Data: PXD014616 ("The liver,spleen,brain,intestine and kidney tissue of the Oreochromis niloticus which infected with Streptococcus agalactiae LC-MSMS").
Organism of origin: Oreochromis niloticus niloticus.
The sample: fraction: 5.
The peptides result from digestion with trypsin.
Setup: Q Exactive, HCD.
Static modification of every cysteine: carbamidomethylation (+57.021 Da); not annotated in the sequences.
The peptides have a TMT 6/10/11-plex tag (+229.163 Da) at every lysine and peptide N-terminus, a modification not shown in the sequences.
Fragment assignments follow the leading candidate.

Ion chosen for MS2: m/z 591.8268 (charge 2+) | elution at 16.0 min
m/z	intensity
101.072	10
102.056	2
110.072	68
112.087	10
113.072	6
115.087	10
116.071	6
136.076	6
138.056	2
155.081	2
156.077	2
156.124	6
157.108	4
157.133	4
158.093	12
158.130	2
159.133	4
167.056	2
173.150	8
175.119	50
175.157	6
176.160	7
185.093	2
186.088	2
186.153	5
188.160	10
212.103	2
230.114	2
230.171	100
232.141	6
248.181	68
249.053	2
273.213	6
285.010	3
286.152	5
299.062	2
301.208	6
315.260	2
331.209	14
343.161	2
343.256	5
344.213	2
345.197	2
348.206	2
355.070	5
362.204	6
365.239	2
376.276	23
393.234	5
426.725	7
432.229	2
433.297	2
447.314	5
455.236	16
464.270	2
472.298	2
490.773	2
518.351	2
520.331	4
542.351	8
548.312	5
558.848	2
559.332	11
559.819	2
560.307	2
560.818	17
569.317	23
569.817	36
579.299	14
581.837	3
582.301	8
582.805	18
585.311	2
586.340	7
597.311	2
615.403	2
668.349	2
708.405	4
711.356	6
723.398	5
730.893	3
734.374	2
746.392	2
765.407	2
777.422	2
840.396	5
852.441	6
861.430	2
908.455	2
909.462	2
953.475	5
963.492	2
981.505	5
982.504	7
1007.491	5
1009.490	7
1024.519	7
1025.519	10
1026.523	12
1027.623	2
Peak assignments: 175.119: y1 | 331.209: y3 | 597.311: y5 | 711.356: y6 | 840.396: y7 | 343.256: b1 | 472.298: b2 | 586.340: b3 | 723.398: b4 | 362.204: b4^2 | 852.441: b5 | 426.725: b5^2 | 909.462: b6 | 455.236: b6^2 | 157.108: y1-H2O | 158.093: y1-NH3 | 579.299: y5-H2O | 569.317: b3-NH3 | 315.260: a1 | 102.056: immonium E | 110.072: immonium H | 112.087: immonium R-NH3 | 230.171: tag ion
Top candidate: LENHEGVR
Reliability: 99%
PTMs: only the fixed ones
Theoretical neutral mass: 1181.6356 Da
Mass error: +2.9 ppm
Intensity explained: 44%
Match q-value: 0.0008